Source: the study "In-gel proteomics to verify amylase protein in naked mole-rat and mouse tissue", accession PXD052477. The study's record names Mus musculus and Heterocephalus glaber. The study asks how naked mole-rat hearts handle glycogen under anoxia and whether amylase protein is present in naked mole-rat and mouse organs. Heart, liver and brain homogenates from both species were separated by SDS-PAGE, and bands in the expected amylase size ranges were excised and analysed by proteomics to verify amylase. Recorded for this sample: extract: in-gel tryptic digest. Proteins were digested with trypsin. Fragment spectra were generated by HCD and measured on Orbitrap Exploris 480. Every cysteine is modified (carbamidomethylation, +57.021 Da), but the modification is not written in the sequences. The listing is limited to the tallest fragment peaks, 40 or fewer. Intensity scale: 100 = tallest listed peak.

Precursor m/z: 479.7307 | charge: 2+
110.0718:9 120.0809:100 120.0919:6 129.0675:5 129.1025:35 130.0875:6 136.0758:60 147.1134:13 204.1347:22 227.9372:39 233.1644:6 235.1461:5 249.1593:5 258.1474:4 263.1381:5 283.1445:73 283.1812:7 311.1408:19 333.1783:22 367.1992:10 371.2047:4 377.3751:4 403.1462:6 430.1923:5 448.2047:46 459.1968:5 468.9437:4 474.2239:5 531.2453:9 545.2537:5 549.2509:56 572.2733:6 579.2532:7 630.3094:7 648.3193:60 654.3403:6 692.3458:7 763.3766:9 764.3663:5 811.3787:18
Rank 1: FYVTN[Deamidated]GEK (confidence 99%)
Elemental formula: C44H63N9O15
Precursor mass error: +2.6 ppm
Bond coverage: 6 of 7
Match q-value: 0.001
Neutral mass: 957.447 Da
Residues whose order the peaks leave open: G6-E7
Annotation:
- y1, 147.1134
- y3, 333.1783
- y4, 448.2047
- y5, 549.2509
- y6, 648.3193
- y7, 811.3787
- b2, 311.1408
- y1-H2O, 129.1025
- y1-NH3, 130.0875
- y2-H2O, 258.1474
- y4-H2O, 430.1923
- y5-H2O, 531.2453
- y6-H2O, 630.3094
- a2, 283.1445
- internal YV-CO, 235.1461
- internal YV, 263.1381
- internal TN[Deamidated]GE, 403.1462
- Imm-F, 120.0809
- Imm-Y, 136.0758